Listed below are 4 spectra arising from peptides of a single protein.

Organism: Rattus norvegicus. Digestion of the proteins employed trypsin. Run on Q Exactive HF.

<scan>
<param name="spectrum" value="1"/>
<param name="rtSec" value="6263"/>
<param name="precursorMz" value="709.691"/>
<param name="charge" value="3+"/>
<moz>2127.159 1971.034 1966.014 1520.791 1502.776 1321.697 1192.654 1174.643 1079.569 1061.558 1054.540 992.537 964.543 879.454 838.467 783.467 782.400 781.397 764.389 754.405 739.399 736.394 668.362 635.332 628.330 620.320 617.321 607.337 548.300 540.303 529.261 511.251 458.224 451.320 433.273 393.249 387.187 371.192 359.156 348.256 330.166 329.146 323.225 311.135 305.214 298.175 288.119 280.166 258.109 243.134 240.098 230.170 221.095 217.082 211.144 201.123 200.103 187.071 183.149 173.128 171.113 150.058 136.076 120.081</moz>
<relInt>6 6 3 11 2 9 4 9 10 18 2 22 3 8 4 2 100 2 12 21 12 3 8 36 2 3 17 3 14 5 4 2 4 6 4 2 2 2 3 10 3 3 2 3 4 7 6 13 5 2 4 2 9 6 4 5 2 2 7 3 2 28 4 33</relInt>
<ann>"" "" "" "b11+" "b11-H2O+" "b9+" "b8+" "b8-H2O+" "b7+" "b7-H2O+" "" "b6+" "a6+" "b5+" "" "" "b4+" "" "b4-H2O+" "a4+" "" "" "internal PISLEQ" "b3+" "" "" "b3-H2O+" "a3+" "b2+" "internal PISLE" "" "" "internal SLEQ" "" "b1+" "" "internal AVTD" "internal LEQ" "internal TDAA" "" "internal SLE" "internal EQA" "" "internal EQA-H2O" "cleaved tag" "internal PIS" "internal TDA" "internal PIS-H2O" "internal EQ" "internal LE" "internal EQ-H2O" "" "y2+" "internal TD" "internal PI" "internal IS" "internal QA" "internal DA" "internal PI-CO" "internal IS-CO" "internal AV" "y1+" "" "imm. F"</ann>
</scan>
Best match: (+304.21)-QDSFPISLEQAVTDAAM 0.99

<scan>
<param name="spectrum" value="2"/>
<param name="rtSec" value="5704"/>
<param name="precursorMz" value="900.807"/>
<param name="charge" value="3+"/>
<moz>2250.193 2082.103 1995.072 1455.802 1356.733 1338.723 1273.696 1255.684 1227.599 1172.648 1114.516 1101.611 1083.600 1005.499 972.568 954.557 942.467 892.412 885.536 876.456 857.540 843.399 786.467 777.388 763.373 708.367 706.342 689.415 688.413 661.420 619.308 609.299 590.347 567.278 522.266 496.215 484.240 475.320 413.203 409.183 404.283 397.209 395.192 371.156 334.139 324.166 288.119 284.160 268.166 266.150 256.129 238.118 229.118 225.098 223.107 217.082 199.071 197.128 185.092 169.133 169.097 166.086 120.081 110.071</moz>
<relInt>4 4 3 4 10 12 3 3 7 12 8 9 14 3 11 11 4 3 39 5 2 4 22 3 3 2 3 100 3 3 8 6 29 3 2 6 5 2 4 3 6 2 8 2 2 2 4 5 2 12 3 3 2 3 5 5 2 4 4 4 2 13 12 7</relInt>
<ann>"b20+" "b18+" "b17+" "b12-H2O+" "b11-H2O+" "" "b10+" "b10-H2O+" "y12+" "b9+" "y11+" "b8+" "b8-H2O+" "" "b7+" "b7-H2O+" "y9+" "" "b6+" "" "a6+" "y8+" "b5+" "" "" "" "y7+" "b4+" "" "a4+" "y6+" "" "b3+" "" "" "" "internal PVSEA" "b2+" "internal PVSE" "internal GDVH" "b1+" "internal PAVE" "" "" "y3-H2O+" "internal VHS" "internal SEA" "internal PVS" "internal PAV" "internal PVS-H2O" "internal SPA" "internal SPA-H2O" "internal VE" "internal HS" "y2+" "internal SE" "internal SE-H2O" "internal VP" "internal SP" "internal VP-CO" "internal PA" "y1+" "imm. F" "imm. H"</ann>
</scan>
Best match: (+304.21)-VADVPVSEATTVLGDVHSPAVEGF 0.99

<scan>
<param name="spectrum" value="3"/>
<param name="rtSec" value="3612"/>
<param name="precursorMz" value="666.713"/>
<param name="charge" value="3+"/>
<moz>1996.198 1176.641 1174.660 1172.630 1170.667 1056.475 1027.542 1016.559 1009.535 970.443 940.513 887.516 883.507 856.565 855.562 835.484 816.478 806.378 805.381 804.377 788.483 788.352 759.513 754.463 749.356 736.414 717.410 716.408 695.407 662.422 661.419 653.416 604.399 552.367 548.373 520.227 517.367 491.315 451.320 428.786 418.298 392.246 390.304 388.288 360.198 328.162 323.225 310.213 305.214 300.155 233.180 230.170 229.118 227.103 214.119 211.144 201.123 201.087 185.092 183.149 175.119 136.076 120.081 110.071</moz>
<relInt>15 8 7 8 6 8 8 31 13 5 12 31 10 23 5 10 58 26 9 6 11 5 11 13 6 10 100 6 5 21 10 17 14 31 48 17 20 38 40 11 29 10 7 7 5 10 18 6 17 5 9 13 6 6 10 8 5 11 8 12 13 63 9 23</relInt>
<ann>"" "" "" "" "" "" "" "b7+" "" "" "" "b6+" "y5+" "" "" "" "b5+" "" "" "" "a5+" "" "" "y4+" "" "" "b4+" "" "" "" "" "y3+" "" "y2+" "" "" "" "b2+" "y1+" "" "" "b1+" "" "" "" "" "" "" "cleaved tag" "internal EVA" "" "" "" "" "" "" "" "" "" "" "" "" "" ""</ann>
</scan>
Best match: (+304.21)-SVPEVAEVETTTK(+304.21) 0.99

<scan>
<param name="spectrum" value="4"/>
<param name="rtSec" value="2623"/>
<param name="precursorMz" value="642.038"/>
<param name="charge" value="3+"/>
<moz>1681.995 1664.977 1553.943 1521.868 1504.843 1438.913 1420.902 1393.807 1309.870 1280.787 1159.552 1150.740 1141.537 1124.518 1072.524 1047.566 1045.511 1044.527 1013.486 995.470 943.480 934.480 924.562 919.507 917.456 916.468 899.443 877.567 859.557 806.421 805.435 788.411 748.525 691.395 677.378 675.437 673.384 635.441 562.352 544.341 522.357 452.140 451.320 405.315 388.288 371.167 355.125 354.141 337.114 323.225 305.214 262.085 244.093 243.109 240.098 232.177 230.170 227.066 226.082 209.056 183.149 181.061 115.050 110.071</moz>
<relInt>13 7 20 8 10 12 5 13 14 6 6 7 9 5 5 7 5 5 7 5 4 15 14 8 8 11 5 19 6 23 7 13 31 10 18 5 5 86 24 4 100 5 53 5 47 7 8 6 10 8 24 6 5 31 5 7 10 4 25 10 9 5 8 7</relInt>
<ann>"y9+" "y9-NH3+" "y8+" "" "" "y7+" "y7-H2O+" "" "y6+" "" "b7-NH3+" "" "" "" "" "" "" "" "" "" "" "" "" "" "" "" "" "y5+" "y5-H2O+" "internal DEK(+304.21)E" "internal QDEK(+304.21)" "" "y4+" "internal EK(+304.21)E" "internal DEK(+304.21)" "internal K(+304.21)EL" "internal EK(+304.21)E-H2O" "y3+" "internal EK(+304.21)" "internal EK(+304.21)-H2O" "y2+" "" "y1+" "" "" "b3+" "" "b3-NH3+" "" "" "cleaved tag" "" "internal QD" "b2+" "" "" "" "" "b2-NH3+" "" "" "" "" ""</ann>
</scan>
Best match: NQQDEK(+304.21)ELLAK(+304.21) 0.99

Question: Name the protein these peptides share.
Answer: Microtubule-associated protein 2 (Map2, P15146).